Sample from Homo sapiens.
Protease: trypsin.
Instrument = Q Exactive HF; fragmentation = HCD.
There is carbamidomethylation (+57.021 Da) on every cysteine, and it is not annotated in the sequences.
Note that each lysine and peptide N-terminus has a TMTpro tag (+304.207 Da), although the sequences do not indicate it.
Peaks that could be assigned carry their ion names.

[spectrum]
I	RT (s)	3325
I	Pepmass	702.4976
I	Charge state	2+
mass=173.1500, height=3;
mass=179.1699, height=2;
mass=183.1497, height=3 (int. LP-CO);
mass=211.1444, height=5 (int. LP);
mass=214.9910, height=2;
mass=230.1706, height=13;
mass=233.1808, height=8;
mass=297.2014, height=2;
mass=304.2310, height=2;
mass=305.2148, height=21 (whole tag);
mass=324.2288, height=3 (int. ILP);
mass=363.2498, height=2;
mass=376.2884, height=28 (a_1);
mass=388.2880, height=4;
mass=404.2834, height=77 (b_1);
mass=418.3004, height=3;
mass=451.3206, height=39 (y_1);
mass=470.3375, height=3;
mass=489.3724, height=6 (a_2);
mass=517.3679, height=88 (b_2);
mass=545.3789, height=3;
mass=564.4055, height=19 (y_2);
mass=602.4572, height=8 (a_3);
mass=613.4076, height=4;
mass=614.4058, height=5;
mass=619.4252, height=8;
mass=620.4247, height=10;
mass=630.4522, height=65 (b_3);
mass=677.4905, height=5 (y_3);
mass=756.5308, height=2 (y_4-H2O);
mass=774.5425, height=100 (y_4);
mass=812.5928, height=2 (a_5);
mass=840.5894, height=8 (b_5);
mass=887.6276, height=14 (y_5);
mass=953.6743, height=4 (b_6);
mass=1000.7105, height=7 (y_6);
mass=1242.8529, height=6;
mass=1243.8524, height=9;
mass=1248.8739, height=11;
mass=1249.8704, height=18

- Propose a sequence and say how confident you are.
  VILPLLK, good

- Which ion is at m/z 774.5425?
  The peak at m/z 774.5425 is assigned to y_4, which represents the last 4 residues (PLLK), charge 1+.

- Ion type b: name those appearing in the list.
  b1, b2, b3, b5 and b6.